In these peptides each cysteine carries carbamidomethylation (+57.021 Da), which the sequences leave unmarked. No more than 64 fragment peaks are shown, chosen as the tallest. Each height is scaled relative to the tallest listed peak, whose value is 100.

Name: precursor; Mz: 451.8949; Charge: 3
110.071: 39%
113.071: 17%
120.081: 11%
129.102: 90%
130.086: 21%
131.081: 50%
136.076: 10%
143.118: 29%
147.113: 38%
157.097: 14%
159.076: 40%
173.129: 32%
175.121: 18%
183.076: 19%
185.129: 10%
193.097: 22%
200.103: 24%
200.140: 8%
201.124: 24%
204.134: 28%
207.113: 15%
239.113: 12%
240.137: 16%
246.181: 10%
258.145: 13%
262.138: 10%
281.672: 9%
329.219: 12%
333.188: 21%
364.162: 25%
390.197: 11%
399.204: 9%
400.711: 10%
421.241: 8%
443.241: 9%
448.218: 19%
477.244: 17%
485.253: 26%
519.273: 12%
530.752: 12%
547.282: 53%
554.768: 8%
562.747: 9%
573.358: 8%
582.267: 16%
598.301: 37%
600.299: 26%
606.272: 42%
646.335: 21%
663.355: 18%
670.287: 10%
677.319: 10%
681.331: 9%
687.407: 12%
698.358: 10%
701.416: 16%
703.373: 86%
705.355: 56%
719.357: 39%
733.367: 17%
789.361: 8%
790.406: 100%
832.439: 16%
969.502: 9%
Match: ASPEHIISEGEGK (confidence 99%)
Modified residues: none
Precursor error: +4.2 ppm
Share of listed intensity explained: 37%
Bonds covered: 8 of 12
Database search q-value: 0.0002
Observed mass: 1352.663 Da
Assignments: 129.102 (y1-H2O), 131.081 (a2), 606.272 (y6), 159.076 (b2), 110.071 (Imm-H), 719.357 (y7), 147.113 (y1), 598.301 (y11++), 204.134 (y2), 485.253 (y9++), 364.162 (int PEH), 130.086 (y1-NH3), 477.244 (int PEHI), 832.439 (y8), 390.197 (y4), 969.502 (y9), 399.204 (y11+++)
Likely interfering peptide: ISGVVDTGR [z=2] - 201.124 (b2), 258.145 (b3), 333.188 (y3), 448.218 (y4), 547.282 (y5), 703.373 (y7), 790.406 (y8)

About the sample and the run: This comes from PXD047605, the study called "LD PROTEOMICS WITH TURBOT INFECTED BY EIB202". Species of origin: Scophthalmus maximus. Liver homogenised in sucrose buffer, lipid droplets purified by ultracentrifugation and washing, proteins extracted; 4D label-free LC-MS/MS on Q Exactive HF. The sample: material: liver lipid droplets; time: 48 hours post-injection; treatment: PBS injection (control). Digestion enzyme: trypsin. Fragmentation: HCD; instrument: Q Exactive HF.